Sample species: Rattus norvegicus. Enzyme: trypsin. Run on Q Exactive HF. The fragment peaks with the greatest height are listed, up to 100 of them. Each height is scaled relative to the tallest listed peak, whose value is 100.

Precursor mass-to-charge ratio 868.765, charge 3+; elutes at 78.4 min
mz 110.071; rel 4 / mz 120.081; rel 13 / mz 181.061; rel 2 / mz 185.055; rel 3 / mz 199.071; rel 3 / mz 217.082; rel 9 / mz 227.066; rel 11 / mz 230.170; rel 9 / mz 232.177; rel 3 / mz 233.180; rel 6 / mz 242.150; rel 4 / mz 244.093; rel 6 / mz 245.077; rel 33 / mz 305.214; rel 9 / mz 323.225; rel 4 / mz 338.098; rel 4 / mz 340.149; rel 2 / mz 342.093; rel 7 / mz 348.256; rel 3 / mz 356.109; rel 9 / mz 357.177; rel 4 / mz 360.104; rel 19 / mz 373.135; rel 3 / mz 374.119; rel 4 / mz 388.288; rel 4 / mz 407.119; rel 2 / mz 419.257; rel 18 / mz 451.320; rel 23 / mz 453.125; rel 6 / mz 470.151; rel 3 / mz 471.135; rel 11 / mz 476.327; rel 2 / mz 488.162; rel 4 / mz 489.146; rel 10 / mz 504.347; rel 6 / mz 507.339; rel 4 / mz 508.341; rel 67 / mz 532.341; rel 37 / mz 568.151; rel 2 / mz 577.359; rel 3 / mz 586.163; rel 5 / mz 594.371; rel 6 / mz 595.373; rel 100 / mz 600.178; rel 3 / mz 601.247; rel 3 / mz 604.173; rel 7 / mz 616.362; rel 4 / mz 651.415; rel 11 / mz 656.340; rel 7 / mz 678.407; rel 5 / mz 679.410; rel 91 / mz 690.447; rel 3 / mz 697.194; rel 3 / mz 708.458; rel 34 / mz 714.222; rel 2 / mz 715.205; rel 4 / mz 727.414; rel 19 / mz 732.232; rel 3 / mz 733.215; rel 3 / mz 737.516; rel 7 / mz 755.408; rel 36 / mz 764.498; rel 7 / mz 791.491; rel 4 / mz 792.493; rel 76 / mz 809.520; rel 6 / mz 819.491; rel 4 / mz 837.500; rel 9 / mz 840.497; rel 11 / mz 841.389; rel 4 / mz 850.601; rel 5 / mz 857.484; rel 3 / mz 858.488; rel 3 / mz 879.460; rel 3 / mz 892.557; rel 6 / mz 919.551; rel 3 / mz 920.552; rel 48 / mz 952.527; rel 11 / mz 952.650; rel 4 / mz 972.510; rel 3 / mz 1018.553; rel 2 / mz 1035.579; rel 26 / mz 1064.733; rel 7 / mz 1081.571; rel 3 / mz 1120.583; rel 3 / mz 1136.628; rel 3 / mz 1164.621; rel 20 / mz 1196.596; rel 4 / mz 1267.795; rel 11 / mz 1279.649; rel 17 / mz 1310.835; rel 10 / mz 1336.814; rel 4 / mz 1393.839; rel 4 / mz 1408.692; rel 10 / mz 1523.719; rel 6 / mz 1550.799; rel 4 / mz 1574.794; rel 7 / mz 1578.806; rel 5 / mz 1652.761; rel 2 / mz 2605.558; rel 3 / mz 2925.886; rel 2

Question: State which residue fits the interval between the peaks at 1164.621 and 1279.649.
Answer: A gap of 115.028 fits aspartate (D), residue mass 115.027.

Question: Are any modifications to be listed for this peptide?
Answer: Yes. To be listed: a TMTpro tag on the N-terminus and a TMTpro tag on K17.

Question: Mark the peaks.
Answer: 451.320 is y1 +K[TMTpro]; 508.341 is y2 +G; 595.373 is y3 +S; 708.458 is y4 +L; 837.500 is y5 +E; 952.527 is y6 +D; 1081.571 is y7 +E; 1196.596 is y8 +D; 419.257 is b1 +[TMTpro]-N; 532.341 is b2 +L; 679.410 is b3 +F; 792.493 is b4 +L; 920.552 is b5 +Q; 1035.579 is b6 +D; 1164.621 is b7 +E; 1279.649 is b8 +D; 1408.692 is b9 +E; 1523.719 is b10 +D; 1652.761 is b11 +E; 577.359 is y3-H2O; 690.447 is y4-H2O; 819.491 is y5-H2O; 1018.553 is b6-NH3; 504.347 is a2; 651.415 is a3; 764.498 is a4; 892.557 is a5; 1136.628 is a7; 217.082 is int. DE-CO; 227.066 is int. DE-H2O; 242.150 is int. LQ; 244.093 is int. QD; 245.077 is int. DE; 342.093 is int. DED-H2O; 356.109 is int. EDE-H2O; 357.177 is int. LQD; 360.104 is int. DED; 373.135 is int. QDE; 374.119 is int. EDE; 488.162 is int. QDED; 489.146 is int. DEDE; 120.081 is imm. F; 305.214 is cleaved tag

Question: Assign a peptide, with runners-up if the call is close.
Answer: [TMTpro]-NLFLQDEDEDEDELSGK[TMTpro]
Est. probability: 99%

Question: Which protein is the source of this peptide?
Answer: Wolframin ER transmembrane glycoprotein (Wfs1, E9PT53), residues 316 to 332.

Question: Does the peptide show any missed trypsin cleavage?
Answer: Zero missed sites.